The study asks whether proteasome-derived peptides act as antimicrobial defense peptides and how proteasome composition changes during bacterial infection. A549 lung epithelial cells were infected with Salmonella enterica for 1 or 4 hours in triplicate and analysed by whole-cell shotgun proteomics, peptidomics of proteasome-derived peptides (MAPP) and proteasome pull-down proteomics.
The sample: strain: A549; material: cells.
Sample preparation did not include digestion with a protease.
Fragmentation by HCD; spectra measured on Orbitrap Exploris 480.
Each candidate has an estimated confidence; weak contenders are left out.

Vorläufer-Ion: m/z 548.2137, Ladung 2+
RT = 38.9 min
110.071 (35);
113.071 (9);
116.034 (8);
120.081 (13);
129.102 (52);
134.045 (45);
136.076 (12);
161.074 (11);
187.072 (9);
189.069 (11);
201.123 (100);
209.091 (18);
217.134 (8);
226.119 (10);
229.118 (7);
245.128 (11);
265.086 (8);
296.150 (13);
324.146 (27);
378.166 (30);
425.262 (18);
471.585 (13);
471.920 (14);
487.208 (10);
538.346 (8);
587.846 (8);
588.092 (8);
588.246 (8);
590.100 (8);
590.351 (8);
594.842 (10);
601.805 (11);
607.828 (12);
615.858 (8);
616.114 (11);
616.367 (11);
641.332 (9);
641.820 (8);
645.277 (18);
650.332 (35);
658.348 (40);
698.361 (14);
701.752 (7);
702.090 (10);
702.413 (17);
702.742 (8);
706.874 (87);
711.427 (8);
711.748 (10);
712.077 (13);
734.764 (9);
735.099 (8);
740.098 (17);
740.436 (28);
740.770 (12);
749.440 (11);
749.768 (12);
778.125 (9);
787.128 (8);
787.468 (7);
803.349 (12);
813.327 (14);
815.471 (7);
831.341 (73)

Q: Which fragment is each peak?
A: 831.341 [b(7)], 134.045 [y(1)], 110.071 [H immonium], 324.146 [b(2)], 645.277 [b(5)], 813.327 [b(7)-H2O], 296.150 [a(2)], 136.076 [Y immonium], 803.349 [a(7)], 487.208 [b(3)], 265.086 [y(2)], 116.034 [y(1)-H2O]

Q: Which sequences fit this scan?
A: HWYTGEGMD
How sure: 0.99
Other contenders: none

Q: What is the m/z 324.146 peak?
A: That peak, m/z 324.146, is b(2): the first 2 residues (HW), charge 1+.

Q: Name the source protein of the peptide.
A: Tubulin beta-3 chain (TUBB3, Q13509, Homo sapiens), residues 396 to 404 (shared; other genes: 7).

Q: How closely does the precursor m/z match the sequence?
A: Against the calculated m/z of 548.2136, the error is +0.1 ppm.